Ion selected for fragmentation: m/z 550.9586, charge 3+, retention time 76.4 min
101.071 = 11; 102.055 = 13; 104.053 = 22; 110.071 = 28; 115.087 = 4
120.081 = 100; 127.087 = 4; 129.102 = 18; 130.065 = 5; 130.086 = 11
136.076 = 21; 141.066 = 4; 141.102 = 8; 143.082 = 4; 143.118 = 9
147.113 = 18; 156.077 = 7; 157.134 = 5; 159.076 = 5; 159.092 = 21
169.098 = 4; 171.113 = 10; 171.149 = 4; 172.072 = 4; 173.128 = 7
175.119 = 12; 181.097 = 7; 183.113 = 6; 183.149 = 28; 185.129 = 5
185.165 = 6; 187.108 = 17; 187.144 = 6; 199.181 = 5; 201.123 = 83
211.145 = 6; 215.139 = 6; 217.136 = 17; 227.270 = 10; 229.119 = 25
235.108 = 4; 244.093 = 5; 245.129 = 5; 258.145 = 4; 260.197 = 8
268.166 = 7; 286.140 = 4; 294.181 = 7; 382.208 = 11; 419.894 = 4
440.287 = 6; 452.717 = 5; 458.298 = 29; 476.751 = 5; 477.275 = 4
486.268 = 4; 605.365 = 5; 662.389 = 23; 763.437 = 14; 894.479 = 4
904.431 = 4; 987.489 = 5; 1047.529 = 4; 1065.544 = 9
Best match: DIFPIGNMTGFPTLK
Confidence in the match: 0.99
Lower-ranked matches: none close
PTMs: none | Precursor error: +3.2 ppm | Bond coverage: 9 of 14 | Cleavage: one end was not made by the enzyme | Order not fixed by the main ion series: D1-I2, F3-I5, G6-N7, P12-T13
Fragment assignments:
immonium M	104.05
immonium F	120.08
y1-H2O+	129.10
y1-NH3+	130.09
int. TG-H2O	141.07
int. IG-CO	143.12
y1+	147.11
int. TG	159.08
int. IG	171.11
int. GN	172.07
int. PI-CO	183.15
int. TL-CO	187.14
a2+	201.12
int. PI	211.15
int. TL	215.14
int. FP-CO	217.14
b2+	229.12
int. FP	245.13
y2+	260.20
int. PIG	268.17
y5-H2O++	294.18
int. PIGN	382.21
y4-H2O+	440.29
y4+	458.30
y5+	605.37
y6+	662.39
y7+	763.44
y8+	894.48
y10-H2O+	1047.53
y10+	1065.54

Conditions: Proteins were proteolysed with trypsin. Fragmentation mode: HCD.